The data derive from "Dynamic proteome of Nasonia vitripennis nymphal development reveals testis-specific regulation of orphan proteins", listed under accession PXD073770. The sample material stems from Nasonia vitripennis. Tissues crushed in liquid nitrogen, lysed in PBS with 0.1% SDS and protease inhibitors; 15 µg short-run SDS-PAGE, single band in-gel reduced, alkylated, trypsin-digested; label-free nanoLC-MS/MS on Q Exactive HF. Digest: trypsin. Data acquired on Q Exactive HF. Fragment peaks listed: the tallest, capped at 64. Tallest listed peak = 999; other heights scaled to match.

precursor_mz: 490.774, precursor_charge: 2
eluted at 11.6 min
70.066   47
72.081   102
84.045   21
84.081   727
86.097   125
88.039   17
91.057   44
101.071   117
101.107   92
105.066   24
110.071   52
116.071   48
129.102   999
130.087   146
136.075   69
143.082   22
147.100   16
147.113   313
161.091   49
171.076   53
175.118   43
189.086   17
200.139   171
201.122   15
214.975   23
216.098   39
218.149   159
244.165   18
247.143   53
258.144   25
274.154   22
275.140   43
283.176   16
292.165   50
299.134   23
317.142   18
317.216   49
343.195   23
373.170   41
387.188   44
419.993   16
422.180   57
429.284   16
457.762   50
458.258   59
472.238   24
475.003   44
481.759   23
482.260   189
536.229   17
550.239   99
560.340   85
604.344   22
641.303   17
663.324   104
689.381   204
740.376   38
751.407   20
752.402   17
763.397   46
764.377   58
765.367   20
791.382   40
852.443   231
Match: KYEATAVAK
Assignment confidence: very high
Competing matches: nothing close
Chemical formula: C44H73N11O14
Matched intensity: 69%
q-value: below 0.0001
Species: Nasonia vitripennis
Observed mass: 979.533 Da
Order not shown by the fragments: A4-A6
Fragment ions: [(129.102, "y1-H2O"), (84.081, "immonium K-NH3"), (147.113, "y1"), (852.443, "y8"), (689.381, "y7"), (482.260, "precursor-NH3++"), (200.139, "y2-H2O"), (218.149, "y2"), (130.087, "y1-NH3"), (72.081, "immonium V"), (101.107, "a1"), (560.340, "y6"), (136.075, "immonium Y"), (292.165, "b2"), (317.216, "y3"), (763.397, "b7"), (275.140, "b2-NH3"), (373.170, "internal-EATA"), (343.195, "internal-ATAV"), (274.154, "b2-H2O"), (84.045, "immonium E-H2O"), (201.122, "y2-NH3")]